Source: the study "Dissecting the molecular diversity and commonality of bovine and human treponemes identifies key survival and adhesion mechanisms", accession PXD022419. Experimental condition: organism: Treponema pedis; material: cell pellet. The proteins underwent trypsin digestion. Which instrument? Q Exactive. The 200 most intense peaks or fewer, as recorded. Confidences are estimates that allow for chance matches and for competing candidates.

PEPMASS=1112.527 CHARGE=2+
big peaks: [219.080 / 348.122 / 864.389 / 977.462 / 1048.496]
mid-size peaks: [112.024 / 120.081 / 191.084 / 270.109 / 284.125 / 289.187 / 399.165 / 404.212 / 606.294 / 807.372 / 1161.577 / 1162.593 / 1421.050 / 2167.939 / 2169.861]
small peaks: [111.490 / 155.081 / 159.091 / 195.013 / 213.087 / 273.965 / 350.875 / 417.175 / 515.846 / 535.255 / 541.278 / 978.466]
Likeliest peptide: M(+15.99)AEFGPDWIIALGGGSAMDAAK 0.99
Chemical formula: C98H150N24O31S2
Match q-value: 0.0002
Neutral mass: 2223.039 Da
Peak annotations: y(10) (864.389); b(2) (219.080); b(3) (348.122); y(12) (1048.496); y(11) (977.462); int GPD (270.109); y(13) (1161.577); int PDW (399.165); a(2) (191.084); b(3)-CH4SO (284.125); y(3) (289.187); y(6) (606.294); y(4) (404.212); Imm-F (120.081); y(9) (807.372); int FGPD (417.175); y(5) (535.255); Imm-W (159.091); b(2)-CH4SO (155.081); int PD (213.087); y(11) isotope (978.466)